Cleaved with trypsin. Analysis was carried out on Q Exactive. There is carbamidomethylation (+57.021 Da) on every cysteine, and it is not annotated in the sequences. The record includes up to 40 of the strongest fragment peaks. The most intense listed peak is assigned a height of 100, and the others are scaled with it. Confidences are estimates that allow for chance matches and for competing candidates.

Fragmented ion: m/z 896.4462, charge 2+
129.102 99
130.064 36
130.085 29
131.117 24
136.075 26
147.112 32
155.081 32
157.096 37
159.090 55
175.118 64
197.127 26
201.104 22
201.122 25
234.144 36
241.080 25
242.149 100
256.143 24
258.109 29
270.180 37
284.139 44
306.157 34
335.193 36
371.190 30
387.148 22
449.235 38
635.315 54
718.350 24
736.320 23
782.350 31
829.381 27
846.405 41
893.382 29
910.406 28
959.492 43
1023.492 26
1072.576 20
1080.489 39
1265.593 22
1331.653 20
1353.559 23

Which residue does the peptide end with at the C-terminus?
K, lysine.

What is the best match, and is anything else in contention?
GVIQEELIQM(ox)WNTSK [very strong, 99%]

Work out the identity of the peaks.
129.102 (a2) | 130.085 (y1-NH3) | 147.112 (y1) | 157.096 (b2) | 159.090 (imm W) | 234.144 (y2) | 242.149 (int. IQ) | 258.109 (int. QE) | 270.180 (b3) | 335.193 (y3) | 371.190 (int. IQE) | 387.148 (int. QEE) | 449.235 (y4) | 635.315 (y5) | 718.350 (y6-CH4SO) | 782.350 (y6) | 846.405 (y7-CH4SO) | 893.382 (y7-NH3) | 910.406 (y7) | 959.492 (y8-CH4SO) | 1023.492 (y8) | 1072.576 (y9-CH4SO)

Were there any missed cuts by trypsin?
No site was missed.

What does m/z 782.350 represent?
Assignment for m/z 782.350: y6, i.e. the last 6 residues (MWNTSK), charge 1+.